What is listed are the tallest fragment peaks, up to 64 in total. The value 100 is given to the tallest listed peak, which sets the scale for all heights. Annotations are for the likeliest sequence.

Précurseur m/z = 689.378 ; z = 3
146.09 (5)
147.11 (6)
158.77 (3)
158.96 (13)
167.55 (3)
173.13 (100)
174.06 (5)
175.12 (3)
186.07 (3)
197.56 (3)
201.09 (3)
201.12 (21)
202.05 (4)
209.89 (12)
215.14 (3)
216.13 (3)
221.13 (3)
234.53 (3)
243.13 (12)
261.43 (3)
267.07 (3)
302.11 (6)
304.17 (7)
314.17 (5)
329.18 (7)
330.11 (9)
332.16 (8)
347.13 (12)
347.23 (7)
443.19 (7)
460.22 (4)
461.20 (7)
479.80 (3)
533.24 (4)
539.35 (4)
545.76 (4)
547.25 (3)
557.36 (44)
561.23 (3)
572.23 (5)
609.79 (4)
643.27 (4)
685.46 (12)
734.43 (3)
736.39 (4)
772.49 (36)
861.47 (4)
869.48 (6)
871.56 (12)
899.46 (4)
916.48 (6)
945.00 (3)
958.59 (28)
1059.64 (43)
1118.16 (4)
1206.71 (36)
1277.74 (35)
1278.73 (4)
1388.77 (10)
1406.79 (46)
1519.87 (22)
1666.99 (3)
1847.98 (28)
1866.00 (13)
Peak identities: 147.11 [y1] | 173.13 [a2] | 201.09 [internal EA] | 201.12 [b2] | 215.14 [internal LE-CO] | 216.13 [internal SK] | 243.13 [internal LE] | 304.17 [internal W[Dioxidation]L-CO] | 314.17 [internal LEA] | 329.18 [b3] | 332.16 [internal W[Dioxidation]L] | 347.13 [internal QW[Dioxidation]] | 347.23 [y3] | 443.19 [internal W[Dioxidation]LE-H2O] | 460.22 [internal LQW[Dioxidation]] | 461.20 [internal W[Dioxidation]LE] | 479.80 [y9++] | 539.35 [y5-H2O] | 547.25 [b4] | 557.36 [y5] | 685.46 [y6] | 772.49 [y7] | 869.48 [y15++] | 871.56 [y8] | 958.59 [y9] | 1059.64 [y10] | 1206.71 [y11] | 1277.74 [y12] | 1388.77 [y13-H2O] | 1406.79 [y13] | 1519.87 [y14] | 1847.98 [y16-H2O] | 1866.00 [y16]
Ranking: {"SLQW[Dioxidation]LEAFTSVSKPLSLK": "probable"}
Mods: dioxidation on W4
Molecular formula: C95H152N22O29
Calculated monoisotopic mass: 2065.1096 Da
Matched intensity: 81%
Cleavages seen: 14 of 17
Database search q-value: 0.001
Taxon: Nitrososphaera viennensis
Observed mass: 2065.112 Da
Order not fixed by the main ion series: S1-L2, P14-L15, S16-L17

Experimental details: Species sampled: Nitrososphaera viennensis EN76. Recorded for this sample: strain: EN76; material: membrane fraction; medium: freshwater medium with ammonium chloride and pyruvate; setting: continuous bioreactor culture; extract: n-dodecyl-beta-D-maltoside solubilised membrane proteins, gel bands. The enzyme used for digestion was trypsin. The instrument was Q Exactive HF. Note that fragments of known charge are reported as if singly charged.